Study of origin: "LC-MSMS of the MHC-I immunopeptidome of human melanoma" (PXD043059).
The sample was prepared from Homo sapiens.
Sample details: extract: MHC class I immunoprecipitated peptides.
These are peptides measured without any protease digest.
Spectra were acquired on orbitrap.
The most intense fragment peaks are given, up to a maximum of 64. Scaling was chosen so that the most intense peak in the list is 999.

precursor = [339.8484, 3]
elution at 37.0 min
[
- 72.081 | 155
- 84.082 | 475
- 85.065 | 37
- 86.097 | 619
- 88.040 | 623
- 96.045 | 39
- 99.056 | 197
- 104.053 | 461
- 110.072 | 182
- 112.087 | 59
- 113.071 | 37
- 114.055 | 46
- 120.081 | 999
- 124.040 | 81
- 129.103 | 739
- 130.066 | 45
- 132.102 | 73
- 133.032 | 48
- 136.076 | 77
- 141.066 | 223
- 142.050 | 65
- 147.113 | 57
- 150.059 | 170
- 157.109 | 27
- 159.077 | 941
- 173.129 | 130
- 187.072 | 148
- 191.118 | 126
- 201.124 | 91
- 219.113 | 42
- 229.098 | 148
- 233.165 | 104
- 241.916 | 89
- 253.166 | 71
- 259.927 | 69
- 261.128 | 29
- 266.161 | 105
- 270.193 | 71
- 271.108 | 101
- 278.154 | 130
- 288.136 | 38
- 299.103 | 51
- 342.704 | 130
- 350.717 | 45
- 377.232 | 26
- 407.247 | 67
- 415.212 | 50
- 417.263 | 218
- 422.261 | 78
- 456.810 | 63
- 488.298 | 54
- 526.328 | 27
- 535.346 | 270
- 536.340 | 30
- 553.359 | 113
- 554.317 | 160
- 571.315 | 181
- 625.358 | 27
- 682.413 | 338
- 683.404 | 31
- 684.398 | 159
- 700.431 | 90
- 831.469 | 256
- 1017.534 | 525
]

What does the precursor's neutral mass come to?
1016.523 Da, which is the difference m/z − 1.00728 multiplied by 3.

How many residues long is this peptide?
Number of residues: 8.

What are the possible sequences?
DAFLRHKM
Posterior probability: 0.99
Competing matches: n/a

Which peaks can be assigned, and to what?
immonium K-NH3 (84.082); immonium L/I (86.097); a1 (88.040); immonium M (104.053); immonium H (110.072); immonium R-NH3 (112.087); immonium F (120.081); y1 (150.059); a2 (159.077); b2 (187.072); internal-AF-CO (191.118); internal-AF (219.113); y2-NH3 (261.128); internal-HK (266.161); internal-LR (270.193); y2 (278.154); y5^2 (342.704); y3 (415.212); internal-FLR (417.263); internal-RHK (422.261); internal-AFLR (488.298); internal-LRHK (535.346); y4 (571.315); y5 (684.398); y6 (831.469); precursor (1017.534)

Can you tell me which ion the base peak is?
You are looking at immonium F at m/z 120.081, which corresponds to the immonium ion of phenylalanine.

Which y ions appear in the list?
y1, y2, y3, y4, y5 and y6.